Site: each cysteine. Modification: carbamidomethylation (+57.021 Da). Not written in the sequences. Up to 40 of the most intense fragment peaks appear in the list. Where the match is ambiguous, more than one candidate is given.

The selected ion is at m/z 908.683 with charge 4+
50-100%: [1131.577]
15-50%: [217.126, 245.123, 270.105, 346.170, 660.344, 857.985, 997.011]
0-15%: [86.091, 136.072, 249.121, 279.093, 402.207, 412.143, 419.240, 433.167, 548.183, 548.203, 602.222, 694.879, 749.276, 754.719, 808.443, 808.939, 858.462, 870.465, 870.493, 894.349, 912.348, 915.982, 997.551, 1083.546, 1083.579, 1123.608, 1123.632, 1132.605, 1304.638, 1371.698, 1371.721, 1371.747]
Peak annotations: 419.24 = y3 | 660.34 = y6 | 870.49 = y8 | 694.88 = y13^2+ | 808.44 = y15^2+ | 857.99 = y16^2+ | 997.01 = y18^2+ | 1131.58 = y21^2+ | 754.72 = y21^3+ | 749.28 = b7 | 912.35 = b8 | 402.21 = y3-17 | 245.12 = y4-17^2+ | 1123.61 = y11-17 | 1371.72 = y13-17 | 602.22 = b6-18 | 894.35 = b8-18 | 548.20 = internal-PGDYD | 808.94 = y15^2+ isotope
Call: DGSCTVEYIPFTPGDYDVNITFGGRPIPGSPFR
Est. probability: 0.90
Alternative assignments: none in contention
Mods: only the fixed ones | Molecular formula: C164H239N41O51S | Explained intensity: 63% | Source protein: Filamin-C (FLNC, Q14315) | Organism: Homo sapiens

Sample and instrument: The sample was sourced from Homo sapiens. Deep one-shot shotgun proteome profiling of an adult human dermal fibroblast cell line using a two-meter monolithic silica C18 capillary column without prefractionation. Triplicate measurements were merged to build a customised protein database for a project on iPS cells. Tryptic digest of 4 µg cell lysate injected directly on a 2 m, 100 µm i.d. monolithic silica C18 capillary column; 8 h gradient at 500 nL/min; TripleTOF 5600; UniProt search, 1% FDR. Protease used: trypsin. The instrument used was TripleTOF 5600.